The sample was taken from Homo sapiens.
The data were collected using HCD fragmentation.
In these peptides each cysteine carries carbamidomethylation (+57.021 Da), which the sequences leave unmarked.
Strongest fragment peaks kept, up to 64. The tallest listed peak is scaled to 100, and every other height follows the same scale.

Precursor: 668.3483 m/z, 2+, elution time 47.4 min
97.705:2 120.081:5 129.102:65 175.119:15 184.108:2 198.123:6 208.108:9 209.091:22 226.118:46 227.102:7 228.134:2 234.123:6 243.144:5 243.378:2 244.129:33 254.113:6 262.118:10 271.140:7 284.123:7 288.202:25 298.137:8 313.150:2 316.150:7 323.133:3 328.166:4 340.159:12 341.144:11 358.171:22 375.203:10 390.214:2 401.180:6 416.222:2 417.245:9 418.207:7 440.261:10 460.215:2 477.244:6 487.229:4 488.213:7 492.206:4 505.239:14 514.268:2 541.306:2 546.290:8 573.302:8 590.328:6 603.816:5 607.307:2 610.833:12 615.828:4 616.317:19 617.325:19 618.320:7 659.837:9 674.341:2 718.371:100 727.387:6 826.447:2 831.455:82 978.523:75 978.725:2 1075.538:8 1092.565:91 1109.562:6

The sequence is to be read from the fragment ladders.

The 2+ precursor at m/z 668.3483 corresponds to a neutral mass of 1334.682 Da.

The y series is read from the C-terminus and starts from water plus a proton (19.018):
y1 175.119: +156.101 = R
y2 288.202: +113.083 = L/I
y3 417.245: +129.043 = E
y4 546.290: +129.045 = E
y5 617.325: +71.035 = A
y6 718.371: +101.046 = T
y7 831.455: +113.084 = L/I
y8 978.523: +147.068 = F
y9 1092.565: +114.042 = N
How far from the last y ion to MH+? 243.12 = a gap that fits D + K, or R + S (order open)

b ladder (N-terminus first), start = proton (1.007):
b2 244.129: +243.122 = a gap that fits D + K, or R + S (order open)
b3 358.171: +114.042 = N
b4 505.239: +147.068 = F
b5 618.320: +113.081 = L/I

Together the steps give {243.122}NFLTAEELR, with each open stretch written as its mass. Mass does not tell L from I, so L stands for either.

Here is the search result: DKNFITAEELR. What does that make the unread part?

DK weighs 243.122, for the gap of 243.122.
Its calculated mass is 1334.683 Da, and the precursor gives 1334.682.

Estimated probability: 0.99
Identified fragments:
imm F: 120.081
y1: 175.119
b2-H2O: 226.118
b2-NH3: 227.102
internal NF-CO: 234.123
internal KN: 243.144
b2: 244.129
internal NF: 262.118
y2: 288.202
b3-H2O: 340.159
b3-NH3: 341.144
b3: 358.171
internal NFI: 375.203
internal KNF: 390.214
y3: 417.245
a4: 477.244
b4-H2O: 487.229
b4-NH3: 488.213
b4: 505.239
y4: 546.290
a5: 590.328
y10(2+): 610.833
y5: 617.325
b5: 618.320
p-NH3(2+): 659.837
y6: 718.371
y7: 831.455
y8: 978.523
y9-NH3: 1075.538
y9: 1092.565